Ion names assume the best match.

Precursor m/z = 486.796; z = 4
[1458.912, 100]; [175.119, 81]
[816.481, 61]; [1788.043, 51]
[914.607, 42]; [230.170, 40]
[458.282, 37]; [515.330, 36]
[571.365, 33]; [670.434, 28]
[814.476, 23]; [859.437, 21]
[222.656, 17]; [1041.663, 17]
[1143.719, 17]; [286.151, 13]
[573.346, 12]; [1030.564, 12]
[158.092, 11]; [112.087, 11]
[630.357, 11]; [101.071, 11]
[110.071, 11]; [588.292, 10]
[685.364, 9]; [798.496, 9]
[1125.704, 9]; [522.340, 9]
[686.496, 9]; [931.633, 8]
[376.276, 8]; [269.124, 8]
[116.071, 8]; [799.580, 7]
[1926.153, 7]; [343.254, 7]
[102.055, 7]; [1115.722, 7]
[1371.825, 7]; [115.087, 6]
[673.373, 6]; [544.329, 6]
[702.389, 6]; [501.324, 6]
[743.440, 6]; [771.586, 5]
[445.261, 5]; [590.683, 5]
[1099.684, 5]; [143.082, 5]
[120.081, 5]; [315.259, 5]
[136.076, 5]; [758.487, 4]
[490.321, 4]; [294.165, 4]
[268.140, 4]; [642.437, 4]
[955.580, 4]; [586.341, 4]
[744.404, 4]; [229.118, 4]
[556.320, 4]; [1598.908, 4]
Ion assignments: {"y1": 175.12, "y3++": 222.66, "y4": 573.35, "y5": 702.39, "y8": 1030.56, "b2": 686.50, "b3": 799.58, "b4": 914.61, "b6": 1143.72, "b8": 1371.83, "b11+++": 590.68, "y1-NH3": 158.09, "y4-NH3": 556.32, "y5-NH3": 685.36, "y11-NH3": 1598.91, "b6-H2O": 1125.70, "a3": 771.59, "a6": 1115.72, "immonium Q": 101.07, "immonium E": 102.06, "immonium R-NH3": 112.09, "tag ion": 230.17}
Candidate sequences:
1. [+229.1629]-VK[+229.1629]IDQTVEELRR (prob. 99%)
Explained intensity: 35%; Bond coverage: 8 of 11; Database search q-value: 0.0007; Protein: Apolipoprotein A-IV (APOA4, P06727); Location: 210-221; Species: Homo sapiens; Measured neutral mass: 1943.155 Da; Residues the ladder does not order: V1-K2, Q5-T6, L10-R11

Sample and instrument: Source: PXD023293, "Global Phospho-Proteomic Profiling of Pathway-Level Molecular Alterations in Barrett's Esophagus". Origin (species): Homo sapiens. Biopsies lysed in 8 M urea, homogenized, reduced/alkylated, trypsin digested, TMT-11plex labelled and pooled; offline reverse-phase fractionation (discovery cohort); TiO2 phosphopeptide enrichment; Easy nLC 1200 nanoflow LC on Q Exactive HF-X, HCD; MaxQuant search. Recorded for this sample: material: esophageal biopsy; multiplexed: Barrett's esophagus, paired adjacent normal and non-Barrett's control biopsies. For digestion, trypsin was used. What were the spectra measured on? Q Exactive HF-X. Fragment m/z values are singly charged equivalents where a charge could be assigned, and as recorded otherwise.